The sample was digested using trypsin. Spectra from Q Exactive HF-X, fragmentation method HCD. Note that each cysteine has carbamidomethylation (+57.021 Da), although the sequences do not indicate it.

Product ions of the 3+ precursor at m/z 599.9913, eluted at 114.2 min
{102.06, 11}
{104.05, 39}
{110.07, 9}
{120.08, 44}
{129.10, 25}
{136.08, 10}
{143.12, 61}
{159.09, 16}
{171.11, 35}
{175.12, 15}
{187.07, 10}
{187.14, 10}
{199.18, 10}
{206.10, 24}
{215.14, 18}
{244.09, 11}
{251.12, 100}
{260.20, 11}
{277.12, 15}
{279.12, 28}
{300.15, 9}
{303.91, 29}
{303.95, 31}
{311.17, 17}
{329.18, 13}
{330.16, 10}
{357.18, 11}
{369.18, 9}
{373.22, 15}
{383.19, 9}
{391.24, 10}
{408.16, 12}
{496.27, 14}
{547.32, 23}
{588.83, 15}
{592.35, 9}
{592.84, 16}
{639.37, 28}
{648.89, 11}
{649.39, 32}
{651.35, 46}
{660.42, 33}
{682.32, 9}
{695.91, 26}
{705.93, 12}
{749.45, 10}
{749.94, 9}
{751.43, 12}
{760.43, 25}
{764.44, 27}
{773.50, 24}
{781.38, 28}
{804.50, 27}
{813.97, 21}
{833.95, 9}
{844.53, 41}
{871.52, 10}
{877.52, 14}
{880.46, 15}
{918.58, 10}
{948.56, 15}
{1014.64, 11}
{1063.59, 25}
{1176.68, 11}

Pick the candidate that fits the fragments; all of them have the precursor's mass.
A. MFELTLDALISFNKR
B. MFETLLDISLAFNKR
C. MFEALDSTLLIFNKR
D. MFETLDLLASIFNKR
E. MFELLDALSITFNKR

It's A: MFELTLDALISFNKR. The number of matched b and y ions is 14 for A, 10 for B, 6 for C, 10 for D and 7 for E.

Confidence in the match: secure
Labelled peaks: 251.12 is a2+, 651.35 is y5+, 120.08 is Imm-F, 104.05 is Imm-M, 639.37 is y11++, 279.12 is b2+, 764.44 is y6+, 695.91 is y12++, 1063.59 is y9+, 760.43 is y13++, 948.56 is y8+, 175.12 is y1+, 588.83 is y10++, 877.52 is y7+, 408.16 is b3+, 751.43 is y13-H2O++, 102.06 is Imm-E, 1176.68 is y10+, 330.16 is internal-TLD, 833.95 is y14++, 300.15 is internal-LDA